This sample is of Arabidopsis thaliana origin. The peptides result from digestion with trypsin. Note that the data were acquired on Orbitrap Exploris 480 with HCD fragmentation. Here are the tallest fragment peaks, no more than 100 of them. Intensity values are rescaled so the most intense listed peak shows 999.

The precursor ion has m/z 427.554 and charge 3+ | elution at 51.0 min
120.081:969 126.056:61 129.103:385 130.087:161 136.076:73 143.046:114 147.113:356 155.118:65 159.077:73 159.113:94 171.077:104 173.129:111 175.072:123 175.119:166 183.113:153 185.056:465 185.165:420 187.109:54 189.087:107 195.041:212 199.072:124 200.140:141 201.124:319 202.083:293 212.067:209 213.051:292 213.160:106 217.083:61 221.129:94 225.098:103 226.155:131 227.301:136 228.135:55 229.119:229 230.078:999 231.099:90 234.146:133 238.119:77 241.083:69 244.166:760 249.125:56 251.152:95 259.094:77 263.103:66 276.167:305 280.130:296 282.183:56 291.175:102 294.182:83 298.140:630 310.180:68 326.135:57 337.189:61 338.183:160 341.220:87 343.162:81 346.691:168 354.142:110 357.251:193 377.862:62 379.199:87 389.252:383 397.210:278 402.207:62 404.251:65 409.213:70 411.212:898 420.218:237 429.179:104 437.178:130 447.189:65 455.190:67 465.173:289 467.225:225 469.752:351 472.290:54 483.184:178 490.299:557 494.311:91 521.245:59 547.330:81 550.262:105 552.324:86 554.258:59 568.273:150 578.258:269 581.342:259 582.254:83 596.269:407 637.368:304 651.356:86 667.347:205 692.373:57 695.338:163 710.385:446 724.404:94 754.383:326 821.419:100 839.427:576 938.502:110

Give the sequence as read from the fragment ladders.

The precursor, m/z 427.554 with charge state 3+, has neutral mass 1279.640 Da.

Start at 19.018 (water plus a proton) and follow the y series from the C-terminus:
y1 147.113: +128.095 = K
y2 244.166: +97.053 = P
y3 357.251: +113.085 = L/I
y4 494.311: +137.060 = H
y5 581.342: +87.031 = S
y6 710.385: +129.043 = E
y7 839.427: +129.042 = E
y8 938.502: +99.075 = V
From the last y ion to the intact peptide (MH+): 342.15 = a gap, left open

For the b series, read from the N-terminus and start from a proton (1.007):
b2 230.078: +229.071 = possibly D + N (order not shown)
b3 343.162: +113.084 = L/I

Putting the steps together: <229.071>LVEESHLPK. This is not a full sequence. L stands for leucine or isoleucine, which have the same mass.

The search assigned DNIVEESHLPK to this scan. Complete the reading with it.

- DN: calculated 229.070, observed 229.071
Peptide mass: 1279.641 Da (calculated).

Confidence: near certain, 99%
Ions assigned: 147.11 = y1, 244.17 = y2, 357.25 = y3, 494.31 = y4, 581.34 = y5, 291.18 = y5^2+, 710.39 = y6, 839.43 = y7, 420.22 = y7^2+, 938.50 = y8, 469.75 = y8^2+, 230.08 = b2, 343.16 = b3, 129.10 = y1-H2O, 130.09 = y1-NH3, 226.16 = y2-H2O, 692.37 = y6-H2O, 346.69 = y6-H2O^2+, 821.42 = y7-H2O, 411.21 = y7-H2O^2+, 212.07 = b2-H2O, 213.05 = b2-NH3, 326.14 = b3-NH3, 202.08 = a2, 338.18 = int. SHL, 354.14 = int. ESH, 467.23 = int. ESHL, 483.18 = int. EESH